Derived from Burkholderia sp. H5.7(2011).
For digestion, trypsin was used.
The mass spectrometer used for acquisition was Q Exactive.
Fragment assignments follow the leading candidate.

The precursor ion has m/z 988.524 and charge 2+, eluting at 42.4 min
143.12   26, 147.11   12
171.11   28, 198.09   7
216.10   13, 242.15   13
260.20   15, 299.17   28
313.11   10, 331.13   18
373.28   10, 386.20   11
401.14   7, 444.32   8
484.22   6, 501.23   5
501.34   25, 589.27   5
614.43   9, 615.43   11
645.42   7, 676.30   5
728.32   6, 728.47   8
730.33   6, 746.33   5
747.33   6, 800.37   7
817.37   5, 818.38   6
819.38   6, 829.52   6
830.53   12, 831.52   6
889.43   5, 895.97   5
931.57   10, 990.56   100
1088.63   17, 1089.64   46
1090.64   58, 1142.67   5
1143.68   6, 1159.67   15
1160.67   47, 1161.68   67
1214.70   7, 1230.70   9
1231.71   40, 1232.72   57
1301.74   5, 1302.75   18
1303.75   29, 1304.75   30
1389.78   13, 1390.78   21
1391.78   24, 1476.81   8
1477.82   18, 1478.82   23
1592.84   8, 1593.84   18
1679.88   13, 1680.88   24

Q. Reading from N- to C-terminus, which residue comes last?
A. K, that is, lysine.

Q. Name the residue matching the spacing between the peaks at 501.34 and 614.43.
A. Peak-to-peak difference 113.09; matches leucine or isoleucine (L/I), residue mass 113.08.

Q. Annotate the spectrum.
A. 147.11: y1 +K, 260.20: y2 +L, 373.28: y3 +L, 444.32: y4 +A, 501.34: y5 +G, 614.43: y6 +L, 728.47: y7 +N, 829.52: y8 +T, 1088.63: y11 +TGT, 1159.67: y12 +A, 1230.70: y13 +A, 1301.74: y14 +A, 171.11: b2 +GL, 299.17: b3 +Q, 386.20: b4 +S, 501.23: b5 +D, 746.33: b8 +SSA, 817.37: b9 +A, 728.32: b8-18, 143.12: a2, 242.15: int. LGA, 313.11: int. QSD-18, 331.13: int. QSD

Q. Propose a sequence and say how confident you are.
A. GLQSDSSAAATGTTNLGALLK (high, 99%)

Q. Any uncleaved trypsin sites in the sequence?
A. Missed sites: 0.

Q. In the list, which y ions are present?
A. y1, y2, y3, y4, y5, y6, y7, y8, y11, y12, y13 and y14.

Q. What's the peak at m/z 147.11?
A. The signal at m/z 147.11 corresponds to y1, namely the last residue (K), charge 1+.

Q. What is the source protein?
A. 30S ribosomal protein S1 (C5615_20705, A0A2S8IN63, Burkholderia cepacia), residues 542 to 562.